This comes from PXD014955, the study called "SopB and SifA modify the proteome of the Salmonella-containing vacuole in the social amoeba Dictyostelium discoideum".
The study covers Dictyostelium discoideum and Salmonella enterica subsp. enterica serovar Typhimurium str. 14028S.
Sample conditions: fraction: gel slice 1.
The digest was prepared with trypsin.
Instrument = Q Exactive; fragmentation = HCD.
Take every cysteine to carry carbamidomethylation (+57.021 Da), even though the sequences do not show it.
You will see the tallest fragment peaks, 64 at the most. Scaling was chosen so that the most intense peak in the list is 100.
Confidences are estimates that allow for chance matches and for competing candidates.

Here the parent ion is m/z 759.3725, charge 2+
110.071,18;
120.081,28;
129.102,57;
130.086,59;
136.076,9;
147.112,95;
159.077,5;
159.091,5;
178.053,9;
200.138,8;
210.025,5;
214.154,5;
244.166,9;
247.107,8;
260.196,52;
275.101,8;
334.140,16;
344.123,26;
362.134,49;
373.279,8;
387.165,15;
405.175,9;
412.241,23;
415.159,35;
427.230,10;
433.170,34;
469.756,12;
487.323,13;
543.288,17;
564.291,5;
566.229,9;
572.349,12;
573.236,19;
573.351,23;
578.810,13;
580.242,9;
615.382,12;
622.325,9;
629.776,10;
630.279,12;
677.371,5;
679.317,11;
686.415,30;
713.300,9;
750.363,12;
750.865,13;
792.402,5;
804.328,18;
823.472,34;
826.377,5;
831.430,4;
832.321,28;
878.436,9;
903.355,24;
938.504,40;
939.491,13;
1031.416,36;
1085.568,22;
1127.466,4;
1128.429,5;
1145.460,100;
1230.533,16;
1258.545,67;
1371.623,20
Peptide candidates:
* [-17.0265]-QYSAFDHAQNLIK (prob. 99%)
Chemical formula: C69H100N18O21
Calculated monoisotopic mass: 1516.7310 Da
Precursor error: -0.4 ppm
Share of listed intensity explained: 86%
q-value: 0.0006
Neutral mass: 1516.730 Da
Order not shown by the fragments: Q1-Y2
Ions assigned: {"110.071": "immonium H", "120.081": "immonium F", "129.102": "y1-18", "130.086": "y1-17", "136.076": "immonium Y", "147.112": "y1", "159.077": "internal SA", "247.107": "a2", "260.196": "y2", "275.101": "b2", "334.140": "a3", "344.123": "b3-18", "362.134": "b3", "373.279": "y3", "405.175": "a4", "412.241": "y7(2+)", "415.159": "b4-18", "427.230": "internal AQNL", "433.170": "b4", "469.756": "y8(2+)", "487.323": "y4", "543.288": "y9(2+)", "573.236": "b10(2+)", "578.810": "y10(2+)", "580.242": "b5", "615.382": "y5", "622.325": "y11(2+)", "629.776": "b11(2+)", "630.279": "b11(2+)+i", "686.415": "y6", "750.363": "p-18(2+)", "750.865": "p-17(2+)", "804.328": "a7", "823.472": "y7", "832.321": "b7", "903.355": "b8", "938.504": "y8", "1031.416": "b9", "1085.568": "y9", "1128.429": "b10-17", "1145.460": "b10", "1258.545": "b11", "1371.623": "b12"}